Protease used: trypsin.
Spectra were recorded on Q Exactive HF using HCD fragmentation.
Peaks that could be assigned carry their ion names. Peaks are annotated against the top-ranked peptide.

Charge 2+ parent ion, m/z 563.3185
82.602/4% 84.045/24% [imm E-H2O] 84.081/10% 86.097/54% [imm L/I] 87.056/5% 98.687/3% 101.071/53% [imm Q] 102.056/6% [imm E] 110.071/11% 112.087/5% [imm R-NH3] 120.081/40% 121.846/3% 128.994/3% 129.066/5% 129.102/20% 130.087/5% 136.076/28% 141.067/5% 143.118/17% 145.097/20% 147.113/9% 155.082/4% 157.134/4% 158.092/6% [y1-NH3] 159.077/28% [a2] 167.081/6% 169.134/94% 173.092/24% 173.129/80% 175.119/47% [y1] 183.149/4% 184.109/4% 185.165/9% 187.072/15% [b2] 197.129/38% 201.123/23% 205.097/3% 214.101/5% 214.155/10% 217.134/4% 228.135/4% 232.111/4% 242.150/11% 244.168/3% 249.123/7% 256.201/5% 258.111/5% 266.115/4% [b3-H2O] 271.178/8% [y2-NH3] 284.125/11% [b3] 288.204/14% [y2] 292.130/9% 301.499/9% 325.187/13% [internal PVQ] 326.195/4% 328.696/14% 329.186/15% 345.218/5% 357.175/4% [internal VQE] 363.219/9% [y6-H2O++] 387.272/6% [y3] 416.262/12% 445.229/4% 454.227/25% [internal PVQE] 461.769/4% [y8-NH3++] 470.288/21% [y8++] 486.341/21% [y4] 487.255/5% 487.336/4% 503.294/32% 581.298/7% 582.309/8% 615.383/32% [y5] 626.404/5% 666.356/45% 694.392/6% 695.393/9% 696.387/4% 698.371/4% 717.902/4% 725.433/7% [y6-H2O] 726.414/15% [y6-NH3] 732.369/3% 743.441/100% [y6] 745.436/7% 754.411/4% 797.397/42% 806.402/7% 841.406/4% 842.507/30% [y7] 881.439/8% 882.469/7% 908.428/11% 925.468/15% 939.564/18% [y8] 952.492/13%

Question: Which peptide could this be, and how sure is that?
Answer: DAPVQEVVLR (confident)
Probably co-isolated: SLQMYSGALR (2+, m/z 563.29): b2 201.123, y4 416.262, y5 503.294, y6 666.356, y7 797.397